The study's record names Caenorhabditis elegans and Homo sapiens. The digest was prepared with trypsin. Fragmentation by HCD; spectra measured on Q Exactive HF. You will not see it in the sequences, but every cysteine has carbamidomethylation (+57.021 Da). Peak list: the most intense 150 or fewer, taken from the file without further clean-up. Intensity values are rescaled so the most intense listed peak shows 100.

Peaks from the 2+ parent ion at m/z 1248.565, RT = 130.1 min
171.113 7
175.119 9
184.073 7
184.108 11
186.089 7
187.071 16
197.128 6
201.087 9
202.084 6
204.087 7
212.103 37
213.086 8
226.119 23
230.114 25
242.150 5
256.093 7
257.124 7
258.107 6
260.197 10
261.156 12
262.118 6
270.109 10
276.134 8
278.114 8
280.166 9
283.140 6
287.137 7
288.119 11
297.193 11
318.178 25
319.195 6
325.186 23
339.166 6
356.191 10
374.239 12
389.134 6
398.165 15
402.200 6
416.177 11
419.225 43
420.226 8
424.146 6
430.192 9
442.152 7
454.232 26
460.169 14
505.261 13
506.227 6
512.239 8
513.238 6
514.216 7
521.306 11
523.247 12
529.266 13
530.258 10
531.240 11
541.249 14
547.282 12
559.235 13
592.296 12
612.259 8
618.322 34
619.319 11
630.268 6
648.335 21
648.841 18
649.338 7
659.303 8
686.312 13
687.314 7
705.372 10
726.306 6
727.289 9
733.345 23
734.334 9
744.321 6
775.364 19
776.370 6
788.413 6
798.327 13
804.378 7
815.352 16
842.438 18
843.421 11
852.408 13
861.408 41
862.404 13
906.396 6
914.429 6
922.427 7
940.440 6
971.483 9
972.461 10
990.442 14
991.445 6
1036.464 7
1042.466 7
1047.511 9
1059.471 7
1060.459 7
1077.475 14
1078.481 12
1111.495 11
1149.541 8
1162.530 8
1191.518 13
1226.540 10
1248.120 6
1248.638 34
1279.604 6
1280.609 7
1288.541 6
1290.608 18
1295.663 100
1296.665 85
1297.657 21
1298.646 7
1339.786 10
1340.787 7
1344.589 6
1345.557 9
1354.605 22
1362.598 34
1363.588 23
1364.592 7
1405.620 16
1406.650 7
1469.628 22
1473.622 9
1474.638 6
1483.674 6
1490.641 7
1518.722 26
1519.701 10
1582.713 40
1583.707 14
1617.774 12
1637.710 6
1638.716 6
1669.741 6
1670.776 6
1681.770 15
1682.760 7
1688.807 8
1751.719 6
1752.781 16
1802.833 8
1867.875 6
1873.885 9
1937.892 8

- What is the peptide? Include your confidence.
  AEGSDVANAVLDGADCVM[Oxidation]LSGETAK, 0.98

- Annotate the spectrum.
  319.195 = y3 | 505.261 = y5 | 592.296 = y6 | 705.372 = y7 | 852.408 = y8 | 1111.495 = y10 | 1226.540 = y11 | 1354.605 = y13 | 1469.628 = y14 | 1582.713 = y15 | 1681.770 = y16 | 1752.781 = y17 | 1937.892 = y19 | 201.087 = b2 | 258.107 = b3 | 460.169 = b5 | 559.235 = b6 | 630.268 = b7 | 744.321 = b8 | 815.352 = b9 | 914.429 = b10 | 788.413 = y8-CH4SO | 1047.511 = y10-CH4SO | 1405.620 = y14-CH4SO | 1617.774 = y16-CH4SO | 1688.807 = y17-CH4SO | 1873.885 = y19-CH4SO | 442.152 = b5-H2O | 612.259 = b7-H2O | 726.306 = b8-H2O | 727.289 = b8-NH3 | 798.327 = b9-NH3 | 230.114 = a3 | 531.240 = a6 | 257.124 = internal ANA | 270.109 = internal GET-H2O | 288.119 = internal GET | 356.191 = internal VANA | 1583.707 = y15 13C | 1682.760 = y16 13C

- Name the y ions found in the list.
  y3, y5, y6, y7, y8, y10, y11, y13, y14, y15, y16, y17 and y19.

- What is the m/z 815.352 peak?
  Identity of m/z 815.352: b9 - the first 9 residues (AEGSDVANA), charge 1+.

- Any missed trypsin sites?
  It has none.